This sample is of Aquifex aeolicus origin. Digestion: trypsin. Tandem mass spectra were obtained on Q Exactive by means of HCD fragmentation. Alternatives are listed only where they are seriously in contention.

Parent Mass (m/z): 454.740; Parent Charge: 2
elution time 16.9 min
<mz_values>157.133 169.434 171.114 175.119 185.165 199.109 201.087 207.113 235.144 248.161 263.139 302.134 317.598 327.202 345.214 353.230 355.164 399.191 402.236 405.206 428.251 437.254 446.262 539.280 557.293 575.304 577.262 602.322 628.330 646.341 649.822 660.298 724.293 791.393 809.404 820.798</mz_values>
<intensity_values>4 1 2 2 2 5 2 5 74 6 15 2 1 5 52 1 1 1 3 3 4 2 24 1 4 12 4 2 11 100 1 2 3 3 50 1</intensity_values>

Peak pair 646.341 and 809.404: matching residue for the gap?
Gap: 163.063 | Match: tyrosine (Y) | Residue mass: 163.063

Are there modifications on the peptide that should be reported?
None.

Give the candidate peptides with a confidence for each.
1) VYAETPTK	99%

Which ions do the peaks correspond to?
y2	248.161
y3	345.214
y4	446.262
y5	575.304
y6	646.341
y7	809.404
y7(2+)	405.206
b2	263.139
y3-H2O	327.202
y4-H2O	428.251
y5-H2O	557.293
y6-H2O	628.330
y7-H2O	791.393
a2	235.144
int. TP-CO	171.114
int. TP	199.109
int. AE	201.087
int. AET	302.134
int. AETP	399.191

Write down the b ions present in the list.
b2.

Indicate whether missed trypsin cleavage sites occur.
No, none.

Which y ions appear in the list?
y2, y3, y4, y5, y6 and y7.